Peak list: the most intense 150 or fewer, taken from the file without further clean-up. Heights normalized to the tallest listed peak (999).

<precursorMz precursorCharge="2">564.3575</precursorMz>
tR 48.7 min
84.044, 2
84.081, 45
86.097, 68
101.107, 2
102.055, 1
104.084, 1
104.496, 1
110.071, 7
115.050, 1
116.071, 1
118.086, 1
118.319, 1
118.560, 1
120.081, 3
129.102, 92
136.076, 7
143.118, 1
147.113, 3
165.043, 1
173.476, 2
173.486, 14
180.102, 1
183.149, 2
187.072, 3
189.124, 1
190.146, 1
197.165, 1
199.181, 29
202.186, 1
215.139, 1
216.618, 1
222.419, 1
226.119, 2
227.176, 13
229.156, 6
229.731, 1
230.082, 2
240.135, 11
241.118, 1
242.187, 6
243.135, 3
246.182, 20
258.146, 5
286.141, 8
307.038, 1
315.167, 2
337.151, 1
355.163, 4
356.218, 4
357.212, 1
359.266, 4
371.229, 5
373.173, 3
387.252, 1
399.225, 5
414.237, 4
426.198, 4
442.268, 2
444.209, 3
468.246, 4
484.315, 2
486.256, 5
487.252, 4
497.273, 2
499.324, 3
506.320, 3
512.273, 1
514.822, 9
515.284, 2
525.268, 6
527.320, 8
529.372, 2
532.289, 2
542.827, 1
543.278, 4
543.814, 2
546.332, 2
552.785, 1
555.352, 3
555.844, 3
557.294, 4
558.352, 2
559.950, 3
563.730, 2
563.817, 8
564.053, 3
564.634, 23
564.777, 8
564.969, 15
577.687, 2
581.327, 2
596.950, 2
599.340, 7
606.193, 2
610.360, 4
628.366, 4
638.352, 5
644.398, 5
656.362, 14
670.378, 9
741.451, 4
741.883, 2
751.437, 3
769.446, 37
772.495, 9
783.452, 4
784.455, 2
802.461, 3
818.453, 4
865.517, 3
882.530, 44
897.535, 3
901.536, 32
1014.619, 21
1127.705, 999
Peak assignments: 84.044: Imm-E-18, 84.081: Imm-K-17, 86.097: Imm-L/I, 101.107: Imm-K, 102.055: Imm-E, 118.086: y1, 199.181: a2, 227.176: b2, 229.156: y2-17, 246.182: y2, 356.218: b3, 359.266: y3, 442.268: y8-18^2, 484.315: b4, 529.372: y5, 555.352: precursor-18^2, 555.844: precursor-17^2, 581.327: b5-18, 599.340: b5, 644.398: y6, 670.378: b6, 741.451: a7, 751.437: b7-18, 769.446: b7, 772.495: y7, 882.530: b8, 901.536: y8, 1014.619: y9, 1127.705: precursor
Interpretation: ILEKDAVIKV (confidence 0.90)
Mods: none
Molecular formula: C52H94N12O15
Monoisotopic mass: 1126.6962 Da
Error: +3.8 ppm
Backbone bonds with an ion: 9 of 9
Species: Homo sapiens
Precursor neutral mass: 1126.700 Da

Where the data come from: Sample source (organism): Homo sapiens. Experimental condition: run type: fraction series; strain: SK-N-MC expressing HLA-A*02:01; material: cells; health: Ewing sarcoma; treatment: untreated; extract: HLA class I peptides (bb7.2 immunoprecipitation); fraction: 9. Protease treatment was omitted before the peptides were measured. Instrument used: Orbitrap Fusion.